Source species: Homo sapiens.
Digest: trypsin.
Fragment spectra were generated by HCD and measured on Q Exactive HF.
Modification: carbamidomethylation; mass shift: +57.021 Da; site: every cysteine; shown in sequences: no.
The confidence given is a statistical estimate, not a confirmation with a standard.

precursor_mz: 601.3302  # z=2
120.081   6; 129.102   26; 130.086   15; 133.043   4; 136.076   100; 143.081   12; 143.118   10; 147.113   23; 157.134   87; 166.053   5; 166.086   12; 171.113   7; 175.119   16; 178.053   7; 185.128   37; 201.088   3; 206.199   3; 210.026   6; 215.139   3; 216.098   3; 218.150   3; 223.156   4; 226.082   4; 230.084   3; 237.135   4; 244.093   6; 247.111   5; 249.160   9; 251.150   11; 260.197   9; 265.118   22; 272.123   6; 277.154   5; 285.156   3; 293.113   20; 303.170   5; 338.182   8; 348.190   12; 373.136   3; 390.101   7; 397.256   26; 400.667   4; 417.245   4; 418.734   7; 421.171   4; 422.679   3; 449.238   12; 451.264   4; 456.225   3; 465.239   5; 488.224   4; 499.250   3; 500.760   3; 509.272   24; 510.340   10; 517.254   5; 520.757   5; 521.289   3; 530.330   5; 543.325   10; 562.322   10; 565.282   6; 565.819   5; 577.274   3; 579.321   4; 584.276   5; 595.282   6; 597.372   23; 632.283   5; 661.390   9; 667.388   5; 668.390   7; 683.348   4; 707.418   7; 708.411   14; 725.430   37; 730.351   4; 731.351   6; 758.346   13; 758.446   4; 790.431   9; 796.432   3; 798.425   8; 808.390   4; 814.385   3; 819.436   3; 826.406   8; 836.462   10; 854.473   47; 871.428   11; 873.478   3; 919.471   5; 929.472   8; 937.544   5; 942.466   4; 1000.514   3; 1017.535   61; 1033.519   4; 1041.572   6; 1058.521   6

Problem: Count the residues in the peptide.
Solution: The peptide is 10 residues long.

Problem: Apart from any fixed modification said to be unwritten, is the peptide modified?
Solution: No, none.

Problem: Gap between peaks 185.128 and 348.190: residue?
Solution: Peak-to-peak difference 163.062; matches tyrosine (Y), residue mass 163.063.

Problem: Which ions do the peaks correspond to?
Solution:
129.102: y1-H2O
130.086: y1-NH3
136.076: immonium Y
147.113: y1
157.134: a2
185.128: b2
216.098: QS internal
223.156: LH-CO internal
249.160: LY-CO internal
251.150: LH internal
260.197: y2
265.118: YE-CO internal
277.154: LY internal
293.113: YE internal
338.182: SLH internal
348.190: b3
397.256: y3
418.734: y7-H2O(2+)
421.171: YEQ internal
451.264: SLHI internal
500.760: y8-NH3(2+)
509.272: y8(2+)
510.340: y4
565.819: y9(2+)
597.372: y5
707.418: y6-H2O
725.430: y6
836.462: y7-H2O
854.473: y7
942.466: b8
1000.514: y8-NH3
1017.535: y8

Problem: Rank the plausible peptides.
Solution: ALYEQSLHIK
How sure: 90%
Other possibilities: none
Apparently also in the isolation window: GLNEEVITGSGK/2 at m/z 602.31, with b2 171.113, b3 285.156, y5 449.238, y6 562.322, y7 661.390, y8 790.431, y9 919.471, y10 1033.519